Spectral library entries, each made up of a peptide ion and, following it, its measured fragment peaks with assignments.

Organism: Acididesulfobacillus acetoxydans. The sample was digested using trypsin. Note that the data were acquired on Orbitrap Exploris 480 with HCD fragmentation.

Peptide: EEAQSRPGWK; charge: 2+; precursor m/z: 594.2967
101.0714:597 Q immonium
102.0555:695 a1+
129.1028:1957 y1-H2O+
130.0868:1515 y1-NH3+
147.1135:3099 y1+
157.1345:670
159.0926:942 W immonium
195.0774:597
200.1043:613 internal AQ
213.0877:991
230.1297:457
231.0959:3001 a2+
241.0829:1953 b2-H2O+
248.1369:1313
258.1238:686
259.0935:2889 b2+
276.1367:489
284.1272:440
312.1210:1053 b3-H2O+
329.1462:699 internal EAQ
330.1329:577 b3+
333.1931:557 y2+
390.2177:471 y3+
429.7340:636 y7++
457.2480:4749
465.2529:3950 y8++
487.2686:3543 y4+
501.2767:459
501.7751:2449
520.7689:702 y9-H2O++
521.2659:804 y9-NH3++
529.7743:1612 y9++
537.2939:648
576.2841:1196
576.7816:1542
584.8301:490
585.2906:10000 precursor-H2O++
643.3702:1042 y5+
683.3114:1323 b6-H2O+
701.3247:1848 b6+
712.3864:529 y6-H2O+
729.4126:792
730.4016:5925 y6+
755.3922:532
801.4092:493
816.4393:1336
837.3913:864 b8-H2O+
840.4642:500
841.4366:982 y7-NH3+
855.4012:520 b8+
858.4623:3555 y7+
911.5110:592
912.4858:785
913.4891:5903
929.4987:6332 y8+
939.5091:1160
995.4805:694
1002.5407:919
1013.4798:661 a9+
1023.4719:1114 b9-H2O+
1040.5483:711
1041.4818:1560 b9+
1058.5542:602
1059.5162:542
Certainty: 99%

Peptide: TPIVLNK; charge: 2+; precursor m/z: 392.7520
104.0169:1110
110.0718:1595
127.0508:340
127.0876:406
129.1030:5669 y1-H2O+
130.0868:1218 y1-NH3+
133.0445:374
136.0762:1385
142.0334:369
147.1139:1964 y1+
153.1039:550
170.0285:615
171.1137:2837 a2+
173.1295:4832
173.1474:332
175.1207:707
181.0994:507 b2-H2O+
183.1499:2983 internal PI-CO
185.1662:804 internal IV-CO
186.0705:448
186.0892:1049
187.0551:1115
198.0882:386
199.1085:1681 b2+
200.1412:371
201.1248:439
204.0811:1569
211.1451:1978 internal PI
213.1612:987 internal IV
226.1199:865
232.0758:359
244.1310:537 y2-NH3+
251.1513:475
260.1992:412
261.1574:2629 y2+
275.1274:717
294.1833:385 b3-H2O+
299.1730:369
306.1613:3540
310.2144:1401 internal PIV
312.1935:880 b3+
324.7095:534
327.2036:385 internal VLN
342.2281:10000 y6++
357.2096:490
374.2424:3037 y3+
383.7428:390 precursor-H2O++
388.2111:485
397.2575:605
411.2639:640 b4+
421.1866:397
423.3022:407 internal PIVL
437.7713:503
473.3103:7290 y4+
500.2924:752
514.2892:445
534.3170:1481
584.2512:2639
586.3951:5356 y5+
627.3693:436
647.4000:1203
683.3176:332
683.4484:2147 y6+
760.4929:472
Certainty: 99%

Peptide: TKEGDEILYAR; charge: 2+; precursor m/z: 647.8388
102.0552:815 E immonium
110.0718:4082
129.1029:8198
143.1186:6860
171.1136:3271
175.1199:3655 y1+
209.1048:1636
212.1407:679 b2-H2O+
230.1512:2686 b2+
247.6472:923
280.1433:563
300.1569:1825
338.1451:615
347.6869:3179
359.1956:1620 b3+
395.1854:654
409.2346:688
480.2612:1523
494.2888:673
508.2560:1240
519.7531:1553
522.3069:1211 y4+
523.9182:2249
524.2513:2993
524.5869:1241
547.5961:1039
547.9316:2166
548.2617:922
579.2891:1812
579.7720:662
584.9438:1459
585.2767:861
588.2845:3149
590.6117:762
590.9434:1422
591.2759:673
597.3151:2147 y10++
635.3984:835
638.8341:1047 precursor-H2O++
641.6388:787
641.9760:822
681.3242:4128
681.8249:4573
694.3702:1595
695.3644:839
708.3373:965
716.8430:6509
717.3444:6846
764.4357:1580 y6+
776.8668:1036
785.3735:3005
785.8751:4419
820.8902:1888
821.3925:3042
876.4172:687
876.9098:1284
879.4595:935 y7+
885.4165:2615
885.9155:3850
936.4844:5054 y8+
1021.4769:679
1038.4998:676
1047.5125:946 y9-H2O+
1065.5262:10000 y9+
Certainty: 99%

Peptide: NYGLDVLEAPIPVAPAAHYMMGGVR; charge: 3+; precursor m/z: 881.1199
110.0719:1048 H immonium
123.9556:701
129.1033:1459
136.0767:795 Y immonium
154.8841:736
169.1360:744 internal PV-CO
173.1294:970
175.1205:662 y1+
183.1506:1791 internal PI-CO
196.3148:667
197.1286:1358 internal PV
211.1453:1254 internal PI
243.1357:729 internal LE
250.1220:2955 a2+
268.1684:2506 internal PVA
273.2040:580
278.1143:3512 b2+
286.1415:615 internal GLD
295.3731:677
314.1747:858 internal LEA
335.1354:2832 b3+
365.2230:792 internal PVAP
393.2133:732
457.2264:684
478.3097:867
519.2749:749 y5+
523.5197:594
546.2217:1271 b5-NH3+
563.2512:1150 b5+
595.2894:2733 y11++
596.2852:1016
601.6486:633
630.8052:2685 y12++
645.2856:874 b6-NH3+
650.3243:786
662.3260:1492 b6+
728.8648:10000 y14++
749.0226:737
752.4698:1000
774.3883:936
785.4185:989 y15++
798.4189:991
833.9337:2225 y16++
834.1182:674
869.4523:2810 y17++
872.0816:785
889.7228:845
924.9657:697 y18-H2O++
925.4677:1097 y18-NH3++
934.4812:1784
949.4714:1098
950.4382:1880 y8+
973.5150:797
975.4874:938 b9+
990.5020:1089 y19++
991.5284:1496
1038.5093:945
1189.5607:6866 y11+
1190.5798:4575
1191.5677:1778
1215.2300:851
1260.6029:2228 y12+
1456.7305:6239 y14+
1666.8665:1253 y16+
Certainty: 99%